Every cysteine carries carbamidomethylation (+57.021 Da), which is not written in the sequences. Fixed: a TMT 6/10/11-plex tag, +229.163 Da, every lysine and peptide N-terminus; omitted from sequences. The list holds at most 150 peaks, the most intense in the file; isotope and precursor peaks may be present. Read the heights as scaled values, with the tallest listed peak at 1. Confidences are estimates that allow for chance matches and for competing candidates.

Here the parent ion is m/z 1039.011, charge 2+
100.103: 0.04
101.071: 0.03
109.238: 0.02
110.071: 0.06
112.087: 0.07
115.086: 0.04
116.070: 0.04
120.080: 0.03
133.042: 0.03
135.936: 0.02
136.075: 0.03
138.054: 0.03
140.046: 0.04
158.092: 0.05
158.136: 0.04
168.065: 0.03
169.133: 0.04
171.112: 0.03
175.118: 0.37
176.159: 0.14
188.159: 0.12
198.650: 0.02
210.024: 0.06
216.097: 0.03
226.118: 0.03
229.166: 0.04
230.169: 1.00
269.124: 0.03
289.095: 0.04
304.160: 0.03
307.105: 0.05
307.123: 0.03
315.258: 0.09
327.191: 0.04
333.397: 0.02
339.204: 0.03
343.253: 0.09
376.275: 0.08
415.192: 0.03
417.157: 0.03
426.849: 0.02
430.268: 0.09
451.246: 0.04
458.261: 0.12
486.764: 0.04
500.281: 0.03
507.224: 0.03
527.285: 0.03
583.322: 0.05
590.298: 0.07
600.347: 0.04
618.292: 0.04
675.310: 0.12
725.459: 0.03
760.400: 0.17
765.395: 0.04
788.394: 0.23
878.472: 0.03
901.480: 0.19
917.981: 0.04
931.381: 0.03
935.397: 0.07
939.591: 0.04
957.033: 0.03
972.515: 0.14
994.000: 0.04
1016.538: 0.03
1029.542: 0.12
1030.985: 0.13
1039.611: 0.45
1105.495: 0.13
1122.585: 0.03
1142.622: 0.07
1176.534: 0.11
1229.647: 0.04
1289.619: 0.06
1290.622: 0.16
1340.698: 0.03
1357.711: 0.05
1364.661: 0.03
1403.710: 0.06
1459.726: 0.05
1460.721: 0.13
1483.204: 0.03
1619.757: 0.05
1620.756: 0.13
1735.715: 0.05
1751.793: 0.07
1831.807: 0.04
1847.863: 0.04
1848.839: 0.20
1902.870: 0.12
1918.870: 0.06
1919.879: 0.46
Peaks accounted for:
- cleaved tag, 230.169
- y1, 175.118
- b5, 788.394
- b6, 901.480
- a5, 760.400
- b7, 972.515
- y9, 1105.495
- b4, 675.310
- b2, 458.261
- b8, 1029.542
- y10, 1176.534
- a2, 430.268
- Imm-R-NH3, 112.087
- a3, 590.298
- y7, 935.397
- b9, 1142.622
- y11, 1289.619
- y1-NH3, 158.092
- y13, 1459.726
- y14, 1619.757
- b11, 1357.711
- b3, 618.292
- b10, 1229.647
- y3-NH3, 415.192
- b11-NH3, 1340.698
- Imm-C(cam), 133.042
- y2, 304.160
- Imm-Q, 101.071
Best hit: PMCGLLAGLSQCQQER
How sure: 0.99
Also possible: none in contention
Formula: C82[13C]4H146N25[15N]O27S3 | Calculated monoisotopic mass: 2076.0117 Da | Explained intensity: 46% | Bond coverage: 12 of 15 | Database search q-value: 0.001 | Species: Nematostella vectensis | Neutral mass: 2076.007 Da

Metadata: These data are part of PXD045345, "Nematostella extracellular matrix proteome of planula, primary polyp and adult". The biological material was derived from Nematostella vectensis. The digest was prepared with trypsin. For these measurements the instrument was Q Exactive.